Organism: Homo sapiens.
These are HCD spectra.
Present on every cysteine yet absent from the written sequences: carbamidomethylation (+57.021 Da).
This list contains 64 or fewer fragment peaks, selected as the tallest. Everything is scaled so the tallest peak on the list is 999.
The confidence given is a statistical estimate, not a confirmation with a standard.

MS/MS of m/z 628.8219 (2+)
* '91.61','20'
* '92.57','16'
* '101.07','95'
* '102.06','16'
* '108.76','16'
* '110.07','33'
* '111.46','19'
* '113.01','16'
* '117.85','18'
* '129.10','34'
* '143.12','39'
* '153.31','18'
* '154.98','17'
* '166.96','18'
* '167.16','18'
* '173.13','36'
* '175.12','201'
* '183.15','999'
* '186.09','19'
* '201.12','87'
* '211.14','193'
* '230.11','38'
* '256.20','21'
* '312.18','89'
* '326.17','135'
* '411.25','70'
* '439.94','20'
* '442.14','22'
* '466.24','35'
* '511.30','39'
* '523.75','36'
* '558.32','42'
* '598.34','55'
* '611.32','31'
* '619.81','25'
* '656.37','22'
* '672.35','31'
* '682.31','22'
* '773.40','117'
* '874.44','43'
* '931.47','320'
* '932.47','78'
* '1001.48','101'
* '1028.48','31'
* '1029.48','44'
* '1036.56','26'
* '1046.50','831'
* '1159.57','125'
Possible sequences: {"PIDGTTNFVHR": "confident"}
Calculated mass: 1255.6309 Da | Precursor error: -1.3 ppm | Explained intensity: 78% | Cleavages seen: 10 of 10 | Measured neutral mass: 1255.629 Da
Assignments: 110.07 = immonium H; 175.12 = y1; 183.15 = a2; 211.14 = b2; 312.18 = y2; 326.17 = b3; 411.25 = y3; 466.24 = y8^2+; 523.75 = y9^2+; 558.32 = y4; 619.81 = precursor-H2O^2+; 672.35 = y5; 682.31 = b7-NH3; 773.40 = y6; 874.44 = y7; 931.47 = y8; 1028.48 = y9-H2O; 1029.48 = y9-NH3; 1046.50 = y9; 1159.57 = y10